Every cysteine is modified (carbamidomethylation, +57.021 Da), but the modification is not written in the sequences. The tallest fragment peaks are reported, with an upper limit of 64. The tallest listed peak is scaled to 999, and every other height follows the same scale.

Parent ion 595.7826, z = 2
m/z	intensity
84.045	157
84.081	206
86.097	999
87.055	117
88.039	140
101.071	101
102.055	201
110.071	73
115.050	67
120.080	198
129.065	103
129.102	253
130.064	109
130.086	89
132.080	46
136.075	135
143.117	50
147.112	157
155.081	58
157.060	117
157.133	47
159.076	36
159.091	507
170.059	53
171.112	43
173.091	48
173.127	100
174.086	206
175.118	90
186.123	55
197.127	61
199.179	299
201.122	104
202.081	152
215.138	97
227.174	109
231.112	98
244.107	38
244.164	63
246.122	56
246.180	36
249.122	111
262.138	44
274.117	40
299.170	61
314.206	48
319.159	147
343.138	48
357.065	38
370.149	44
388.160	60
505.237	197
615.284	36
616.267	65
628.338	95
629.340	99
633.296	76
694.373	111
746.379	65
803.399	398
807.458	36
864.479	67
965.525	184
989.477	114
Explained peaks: 147.112 y1, 262.138 y2, 319.159 y3, 505.237 y4, 633.296 y5, 746.379 y6, 803.399 y7, 989.477 y8, 202.081 b2, 388.160 b3, 129.102 y1-18, 130.086 y1-17, 615.284 y5-18, 616.267 y5-17, 370.149 b3-18, 87.055 a1, 174.086 a2, 143.117 int(GL-28), 171.112 int(GL), 244.107 int(WG), 246.122 int(SW-28), 274.117 int(SW), 299.170 int(GLQ), 84.045 imm. Q-17, 84.081 imm. K-17, 86.097 imm. L/I, 88.039 imm. D, 101.071 imm. Q, 159.091 imm. W
First choice: NSWGLQWGDK (confidence 99%)
Modified residues: none
Formula: C54H75N15O16
Calculated monoisotopic mass: 1189.5516 Da
Precursor mass error: -0.8 ppm
Share of listed intensity explained: 59%
Cleavages seen: 8 of 9
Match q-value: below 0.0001
Organism: Sparus aurata
Precursor neutral mass: 1189.551 Da
Order taken from the database: N1-S2
Probably co-isolated: LLTGLGYEVVK (2+, m/z 596.35): 227.174 b2, 246.180 y2, 694.373 y6, 807.458 y7, 864.479 y8, 965.525 y9

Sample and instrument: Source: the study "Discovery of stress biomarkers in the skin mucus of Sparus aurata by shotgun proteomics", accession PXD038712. Taxon: Sparus aurata. The protein sample was treated with trypsin for digestion. Instrument of acquisition: Q Exactive.